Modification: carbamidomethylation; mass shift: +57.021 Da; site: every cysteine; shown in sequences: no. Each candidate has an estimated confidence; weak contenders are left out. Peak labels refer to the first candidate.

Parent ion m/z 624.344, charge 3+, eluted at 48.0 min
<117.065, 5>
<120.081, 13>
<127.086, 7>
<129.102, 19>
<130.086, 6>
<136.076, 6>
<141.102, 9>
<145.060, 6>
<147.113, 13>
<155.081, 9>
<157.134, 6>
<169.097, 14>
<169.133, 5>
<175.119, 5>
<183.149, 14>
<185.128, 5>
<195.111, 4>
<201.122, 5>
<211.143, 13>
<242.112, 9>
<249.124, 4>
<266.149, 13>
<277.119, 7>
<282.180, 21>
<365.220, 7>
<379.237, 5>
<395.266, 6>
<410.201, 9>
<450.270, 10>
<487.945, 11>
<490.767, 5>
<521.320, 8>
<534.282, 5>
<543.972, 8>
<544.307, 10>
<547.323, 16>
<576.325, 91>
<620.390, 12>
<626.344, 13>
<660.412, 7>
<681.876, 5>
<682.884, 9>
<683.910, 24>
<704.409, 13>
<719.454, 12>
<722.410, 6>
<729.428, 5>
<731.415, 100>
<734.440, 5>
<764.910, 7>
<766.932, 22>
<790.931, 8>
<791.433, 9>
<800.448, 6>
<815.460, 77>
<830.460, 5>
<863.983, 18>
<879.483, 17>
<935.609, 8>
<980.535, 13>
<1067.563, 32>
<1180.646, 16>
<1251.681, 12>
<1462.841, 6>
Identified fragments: 147.11 y1 +K; 365.22 y3 +FA; 521.32 y4 +R; 620.39 y5 +V; 719.45 y6 +V; 879.48 y7 +C; 980.54 y8 +T; 490.77 y8++; 1067.56 y9 +S; 534.28 y9++; 1180.65 y10 +L; 1251.68 y11 +A; 626.34 y11++; 682.88 y12++ +L; 731.42 y13++ +P; 766.93 y14++ +A; 815.46 y15++ +P; 543.97 y15+++; 863.98 y16++ +P; 576.33 y16+++; 145.06 b2 +SG; 242.11 b3 +P; 410.20 b5 +PA; 129.10 y1-H2O; 130.09 y1-NH3; 201.12 y2-NH3; 722.41 y13-H2O++; 117.07 a2; 127.09 internal GP-CO; 141.10 internal PA-CO; 155.08 internal GP; 157.13 internal LA-CO; 169.10 internal PA; 183.15 internal PL-CO; 185.13 internal LA; 195.11 internal PP; 211.14 internal PL; 266.15 internal PPA; 282.18 internal APL; 395.27 internal PLAL; 450.27 internal PAPLA; 547.32 internal PPAPLA; 120.08 immonium F; 544.31 y15+++ isotope
Match: SGPPAPLALSTCVVRFAK - 99%
Modified residues: only the fixed ones
Molecular formula: C84H139N23O23S
Calculated monoisotopic mass: 1870.0135 Da
Explained intensity: 83%
Bonds covered: 15 of 17
Precursor neutral mass: 1870.010 Da

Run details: Note that fragmentation was by HCD. No biological sample was used; the peptides were synthesised.